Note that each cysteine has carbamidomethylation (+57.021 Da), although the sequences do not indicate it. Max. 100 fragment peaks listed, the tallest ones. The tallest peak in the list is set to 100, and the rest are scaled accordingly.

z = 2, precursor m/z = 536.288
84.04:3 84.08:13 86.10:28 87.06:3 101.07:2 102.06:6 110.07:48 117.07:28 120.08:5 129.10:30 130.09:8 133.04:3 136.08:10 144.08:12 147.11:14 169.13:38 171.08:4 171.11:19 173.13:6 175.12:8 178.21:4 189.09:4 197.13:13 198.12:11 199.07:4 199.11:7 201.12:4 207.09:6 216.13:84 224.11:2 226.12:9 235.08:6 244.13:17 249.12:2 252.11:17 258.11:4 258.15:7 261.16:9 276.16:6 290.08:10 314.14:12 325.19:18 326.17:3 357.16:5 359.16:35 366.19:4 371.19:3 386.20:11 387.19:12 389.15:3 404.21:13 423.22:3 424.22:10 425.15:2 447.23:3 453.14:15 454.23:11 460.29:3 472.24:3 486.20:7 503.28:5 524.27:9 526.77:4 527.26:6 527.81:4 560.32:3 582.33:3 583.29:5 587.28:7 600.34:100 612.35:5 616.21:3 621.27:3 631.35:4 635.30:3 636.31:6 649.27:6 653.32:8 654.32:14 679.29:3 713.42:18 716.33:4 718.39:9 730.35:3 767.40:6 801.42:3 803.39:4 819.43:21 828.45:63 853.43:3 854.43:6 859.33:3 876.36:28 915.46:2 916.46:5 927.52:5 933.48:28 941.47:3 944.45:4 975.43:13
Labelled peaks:
ion	m/z
imm. E-H2O	84.04
imm. K-NH3	84.08
imm. L/I	86.10
imm. N	87.06
imm. E	102.06
y1-H2O	129.10
y1-NH3	130.09
y1	147.11
a2	216.13
b2-H2O	226.12
b2	244.13
y2-H2O	258.15
y2	276.16
int IPN	325.19
int N(deam)IP	326.17
b3	359.16
b4-H2O	454.23
b4	472.24
y4	503.28
y5-H2O	582.33
y5	600.34
y6	713.42
y7	828.45
Peptide matches: {"DKN(deam)IPNLEK": "55%", "DKN(deam)PINLEK": "15%"}
The peaks leave doubt about the order of one residue pair.
Observed mass: 1070.561 Da

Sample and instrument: Material from Borreliella burgdorferi was analysed.